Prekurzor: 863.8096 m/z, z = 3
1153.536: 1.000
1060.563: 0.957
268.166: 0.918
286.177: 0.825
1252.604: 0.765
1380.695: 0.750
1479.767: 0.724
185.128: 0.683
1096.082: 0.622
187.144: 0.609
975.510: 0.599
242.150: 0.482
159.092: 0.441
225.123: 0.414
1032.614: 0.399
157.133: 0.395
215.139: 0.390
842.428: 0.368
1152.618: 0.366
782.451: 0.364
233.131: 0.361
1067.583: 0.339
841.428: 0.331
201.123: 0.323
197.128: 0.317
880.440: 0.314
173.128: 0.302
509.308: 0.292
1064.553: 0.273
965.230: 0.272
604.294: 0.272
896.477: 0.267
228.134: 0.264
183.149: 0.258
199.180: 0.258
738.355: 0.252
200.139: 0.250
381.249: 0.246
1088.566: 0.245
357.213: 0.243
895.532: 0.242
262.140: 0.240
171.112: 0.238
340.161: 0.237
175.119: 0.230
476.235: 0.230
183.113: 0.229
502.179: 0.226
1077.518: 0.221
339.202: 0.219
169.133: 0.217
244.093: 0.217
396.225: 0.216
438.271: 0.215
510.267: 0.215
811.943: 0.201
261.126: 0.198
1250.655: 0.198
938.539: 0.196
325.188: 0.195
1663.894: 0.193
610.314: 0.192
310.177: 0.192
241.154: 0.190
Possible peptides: {"LATLAGLGTGAAIVKVGTDYIQDVDK": 0.99}
Modified residues: none; Calculated monoisotopic mass: 2588.4061 Da; Mass error: +0.3 ppm; Source protein: GEO09659p1 (Dmel\CG13220, Q6NP72); Protein positions: 124-149; Species: Drosophila melanogaster; Measured neutral mass: 2588.407 Da; Cleavage: one end was not made by the enzyme; Order taken from the database: L1-A2, G6-L7, G8-T9, G10-A11, A12-I13, G17-D19, Y20-I21, D23-V24, D25-K26
Annotation:
- a2, 157.133
- internal GL, 171.112
- b2, 185.128
- internal TL-CO, 187.144
- internal TL-H2O, 197.128
- internal TL, 215.139
- internal GLG, 228.134
- internal IQ, 242.150
- internal QD, 244.093
- y2, 262.140
- b3-H2O, 268.166
- b3, 286.177
- internal ATLA, 357.213
- b4-H2O, 381.249
- y4, 476.235
- b6-H2O, 509.308
- y5, 604.294
- y7, 880.440
- y17^2, 896.477
- y19^2, 975.510
- y21^2, 1060.563
- y22^2, 1096.082
- y23^2, 1152.618
- y10, 1153.536
- y11, 1252.604
- y12, 1380.695
- y13, 1479.767
- y15, 1663.894

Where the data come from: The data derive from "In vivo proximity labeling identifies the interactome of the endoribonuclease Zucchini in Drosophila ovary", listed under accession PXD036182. Source species: Drosophila melanogaster. Sample conditions: material: ovary; genotype: transgenic Zucchini-TurboID; treatment: bait: Zucchini-TurboID; extract: streptavidin-enriched biotinylated peptides. The protease here was trypsin. Which instrument and fragmentation? Orbitrap Eclipse and HCD.